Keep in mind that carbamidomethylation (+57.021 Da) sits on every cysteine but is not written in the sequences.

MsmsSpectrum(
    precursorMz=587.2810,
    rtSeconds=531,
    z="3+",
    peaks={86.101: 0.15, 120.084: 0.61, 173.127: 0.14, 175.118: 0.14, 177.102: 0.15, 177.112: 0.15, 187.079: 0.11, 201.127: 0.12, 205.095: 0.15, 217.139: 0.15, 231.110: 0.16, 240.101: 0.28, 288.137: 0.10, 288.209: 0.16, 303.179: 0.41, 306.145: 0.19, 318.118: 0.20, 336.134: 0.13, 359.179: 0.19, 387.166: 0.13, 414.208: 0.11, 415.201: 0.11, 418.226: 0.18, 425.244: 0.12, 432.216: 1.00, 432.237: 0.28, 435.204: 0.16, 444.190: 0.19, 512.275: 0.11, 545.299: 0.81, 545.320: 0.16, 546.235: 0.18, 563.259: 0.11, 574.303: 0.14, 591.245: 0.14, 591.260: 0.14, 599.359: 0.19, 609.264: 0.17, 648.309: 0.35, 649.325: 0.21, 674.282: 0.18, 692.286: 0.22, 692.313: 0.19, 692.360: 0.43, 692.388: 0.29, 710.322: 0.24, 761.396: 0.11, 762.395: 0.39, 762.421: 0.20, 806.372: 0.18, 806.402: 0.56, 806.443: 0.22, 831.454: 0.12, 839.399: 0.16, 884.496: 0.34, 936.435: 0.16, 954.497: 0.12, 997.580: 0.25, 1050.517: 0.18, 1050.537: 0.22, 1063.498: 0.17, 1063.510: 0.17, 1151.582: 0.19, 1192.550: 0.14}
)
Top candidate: EQFGFTPFNFIEGAR, very strong
Calculated monoisotopic mass: 1758.8366 Da
Precursor mass error: -8.7 ppm
Backbone bonds with an ion: 8 of 14
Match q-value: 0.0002
Protein match: Flagellum-specific ATP synthase (fliI, O07025)
Residues: 64-78
Protein's organism: Helicobacter pylori
Precursor neutral mass: 1758.821 Da
Order not fixed by the main ion series: E1-F5, P7-F8, G13-A14
Annotation:
175.118 → y(1)
240.101 → b(2)-18
303.179 → y(3)
306.145 → internal GFT
387.166 → b(3)-18
414.208 → y(4)-18
415.201 → y(4)-17
432.216 → y(4)
444.190 → b(4)-18
545.299 → y(5)
591.260 → b(5)-18
609.264 → b(5)
692.313 → b(6)-18
692.360 → y(6)
710.322 → b(6)
806.402 → y(7)
936.435 → b(8)-18
1050.537 → y(9)
1151.582 → y(10)

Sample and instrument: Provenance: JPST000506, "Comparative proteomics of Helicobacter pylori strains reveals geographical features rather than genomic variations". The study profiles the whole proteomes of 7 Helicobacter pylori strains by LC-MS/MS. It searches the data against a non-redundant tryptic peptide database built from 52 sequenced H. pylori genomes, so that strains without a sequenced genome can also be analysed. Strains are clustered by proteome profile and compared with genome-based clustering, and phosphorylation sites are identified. The proteins underwent trypsin digestion.